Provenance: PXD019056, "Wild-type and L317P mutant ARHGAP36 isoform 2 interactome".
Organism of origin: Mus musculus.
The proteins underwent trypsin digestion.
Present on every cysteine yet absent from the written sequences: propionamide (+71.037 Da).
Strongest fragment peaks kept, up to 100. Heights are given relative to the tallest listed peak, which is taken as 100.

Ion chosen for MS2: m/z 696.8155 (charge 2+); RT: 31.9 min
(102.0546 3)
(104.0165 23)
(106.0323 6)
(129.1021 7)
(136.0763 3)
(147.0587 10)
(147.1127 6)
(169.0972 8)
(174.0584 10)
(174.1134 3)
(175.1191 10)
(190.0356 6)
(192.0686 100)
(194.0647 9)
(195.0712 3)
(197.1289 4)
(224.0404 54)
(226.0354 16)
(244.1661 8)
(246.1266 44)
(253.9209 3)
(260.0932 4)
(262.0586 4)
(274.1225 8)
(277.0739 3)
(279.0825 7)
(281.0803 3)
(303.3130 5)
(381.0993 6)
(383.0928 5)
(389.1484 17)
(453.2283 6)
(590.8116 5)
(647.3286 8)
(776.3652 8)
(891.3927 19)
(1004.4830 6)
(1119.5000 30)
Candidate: CVDIDECAQVR - confident
Mods: only the fixed ones | Elemental formula: C55H93N17O21S2 | Monoisotopic mass: 1391.6173 Da | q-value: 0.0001 | From protein: Latent-transforming growth factor beta-binding protein 1 (Ltbp1, Q8CG19) | Protein positions: 905-915 | Protein's organism: Mus musculus | Precursor neutral mass: 1391.616 Da
Assigned peaks:
246.1266,a2
1119.5000,y9
891.3927,y7
389.1484,b3
147.0587,a1
175.1191,y1
647.3286,y5
274.1225,b2
776.3652,y6
1004.4830,y8
102.0546,imm(E)